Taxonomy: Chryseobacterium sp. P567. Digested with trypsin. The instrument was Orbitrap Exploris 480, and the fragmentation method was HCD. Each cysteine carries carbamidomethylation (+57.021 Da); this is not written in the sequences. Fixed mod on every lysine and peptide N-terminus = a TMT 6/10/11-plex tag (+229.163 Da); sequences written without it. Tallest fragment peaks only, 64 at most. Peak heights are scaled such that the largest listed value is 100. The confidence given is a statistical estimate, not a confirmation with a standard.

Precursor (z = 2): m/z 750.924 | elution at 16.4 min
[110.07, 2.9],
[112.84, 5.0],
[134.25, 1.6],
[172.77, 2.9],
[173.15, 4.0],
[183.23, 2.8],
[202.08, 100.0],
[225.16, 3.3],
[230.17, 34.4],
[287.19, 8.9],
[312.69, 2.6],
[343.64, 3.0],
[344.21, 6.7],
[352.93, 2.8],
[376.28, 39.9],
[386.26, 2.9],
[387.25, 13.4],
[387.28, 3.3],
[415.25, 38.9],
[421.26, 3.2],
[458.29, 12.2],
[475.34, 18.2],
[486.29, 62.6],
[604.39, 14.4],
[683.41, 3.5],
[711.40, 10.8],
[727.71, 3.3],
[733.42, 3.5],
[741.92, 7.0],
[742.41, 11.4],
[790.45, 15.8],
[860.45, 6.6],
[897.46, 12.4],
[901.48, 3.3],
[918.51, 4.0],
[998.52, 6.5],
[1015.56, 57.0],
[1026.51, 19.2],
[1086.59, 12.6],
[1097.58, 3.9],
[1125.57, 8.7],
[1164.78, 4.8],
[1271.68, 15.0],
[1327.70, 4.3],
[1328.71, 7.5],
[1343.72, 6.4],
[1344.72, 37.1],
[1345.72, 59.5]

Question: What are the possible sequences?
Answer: GGAAPQGEEVK (0.99)

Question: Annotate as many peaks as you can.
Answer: 486.29 b4 | 1015.56 y7 | 376.28 y1 | 415.25 b3 | 230.17 intact tag | 1026.51 b9 | 475.34 y2 | 790.45 y5 | 604.39 y3 | 387.25 a3 | 1086.59 y8 | 897.46 b8 | 458.29 a4 | 742.41 precursor-NH3^2+ | 711.40 b6 | 287.19 b1 | 1125.57 b10 | 741.92 precursor-H2O^2+ | 344.21 b2 | 998.52 a9 | 918.51 y6 | 1097.58 a10 | 901.48 y6-NH3

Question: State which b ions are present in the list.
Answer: b1, b2, b3, b4, b6, b8, b9 and b10.

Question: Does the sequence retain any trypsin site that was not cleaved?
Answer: No.

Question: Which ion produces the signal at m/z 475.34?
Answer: Assignment for m/z 475.34: y2, i.e. the last 2 residues (VK), charge 1+.

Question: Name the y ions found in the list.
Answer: y1, y2, y3, y5, y6, y7 and y8.